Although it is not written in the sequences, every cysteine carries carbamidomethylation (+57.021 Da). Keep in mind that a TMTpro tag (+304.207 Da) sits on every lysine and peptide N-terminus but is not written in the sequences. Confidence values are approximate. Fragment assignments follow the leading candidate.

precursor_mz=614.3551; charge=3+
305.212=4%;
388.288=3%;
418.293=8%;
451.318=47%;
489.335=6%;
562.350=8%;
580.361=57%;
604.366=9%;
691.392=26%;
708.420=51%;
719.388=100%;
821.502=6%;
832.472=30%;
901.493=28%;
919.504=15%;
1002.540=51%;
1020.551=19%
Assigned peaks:
- 451.32: y1
- 580.36: y2
- 708.42: y3
- 821.50: y4
- 489.34: b2
- 604.37: b3
- 719.39: b4
- 832.47: b5
- 919.50: b6
- 1020.55: b7
- 562.35: y2-H2O
- 691.39: y3-NH3
- 901.49: b6-H2O
- 1002.54: b7-H2O
- 305.21: tag ion
ID: LADDLSTLQEK
Confidence: 99%
Modifications: only the fixed ones
Formula: C68[13C]14H139N15[15N]4O27
Cleavages seen: 9 of 10
Taxon: Homo sapiens
Order taken from the database: L1-A2

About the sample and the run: Sample origin: Homo sapiens. The study asks how cancer-associated fibroblasts make EML4-ALK-driven non-small cell lung cancer cells resistant to ALK kinase inhibitors. Cell-type-specific labelling with amino acid precursors (CTAP) was combined with TMTpro 16-plex expression proteomics to compare cancer cells in monoculture and in coculture with fibroblasts, treated with vehicle (DMSO) or an ALK inhibitor, with 4 replicates each. All runs here are high-pH fractions of one multiplexed pool. Experimental condition: run type: fraction series; extract: whole proteome (no phospho-enrichment); tmt channels: vehicle (DMSO) or ALK inhibitor (AL1), monoculture or coculture with fibroblasts, 4 replicates each; fraction: 12. Digestion was done with trypsin. Measured on Q Exactive.